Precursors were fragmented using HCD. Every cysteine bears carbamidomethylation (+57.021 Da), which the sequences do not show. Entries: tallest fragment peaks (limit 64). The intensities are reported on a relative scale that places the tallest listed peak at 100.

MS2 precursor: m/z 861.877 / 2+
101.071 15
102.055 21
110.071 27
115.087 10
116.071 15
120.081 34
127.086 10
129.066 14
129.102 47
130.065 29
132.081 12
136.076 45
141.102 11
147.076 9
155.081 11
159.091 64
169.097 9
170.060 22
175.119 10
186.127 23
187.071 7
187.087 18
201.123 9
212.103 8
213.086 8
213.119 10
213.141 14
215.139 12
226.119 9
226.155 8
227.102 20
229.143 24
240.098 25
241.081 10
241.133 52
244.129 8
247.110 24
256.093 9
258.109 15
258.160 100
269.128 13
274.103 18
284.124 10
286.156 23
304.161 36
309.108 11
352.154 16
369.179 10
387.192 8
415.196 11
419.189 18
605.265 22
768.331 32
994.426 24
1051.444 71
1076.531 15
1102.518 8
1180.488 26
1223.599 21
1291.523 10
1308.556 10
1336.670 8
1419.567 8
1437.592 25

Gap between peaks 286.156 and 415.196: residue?
For a gap of 129.040, the match is glutamate (E), with residue mass 129.043.

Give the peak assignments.
304.161 [y2 +RE], 419.189 [y3 +D], 605.265 [y4 +W], 768.331 [y5 +Y], 994.426 [y7 +PE], 1051.444 [y8 +G], 1180.488 [y9 +E], 1308.556 [y10 +Q], 1437.592 [y11 +E], 286.156 [b2 +WV], 415.196 [b3 +E], 1419.567 [b11], 1291.523 [y10-NH3], 258.160 [a2], 127.086 [int(GP-CO)], 155.081 [int(GP)], 187.071 [int(EG)], 227.102 [int(PE)], 240.098 [int(EQ-H2O)], 258.109 [int(EQ)], 284.124 [int(EGP)], 101.071 [imm Q], 102.055 [imm E], 136.076 [imm Y], 159.091 [imm W]

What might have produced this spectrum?
WVEQEGPEYWDRE
Chance of being right: 99%

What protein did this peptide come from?
HLA class I histocompatibility antigen, C alpha chain (HLA-C, P10321), residues 75 to 87.

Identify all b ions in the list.
b2, b3 and b11.

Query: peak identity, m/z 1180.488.
The ion observed at m/z 1180.488 is y9. It represents the last 9 residues (EGPEYWDRE), charge 1+.

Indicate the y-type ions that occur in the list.
y2, y3, y4, y5, y7, y8, y9, y10 and y11.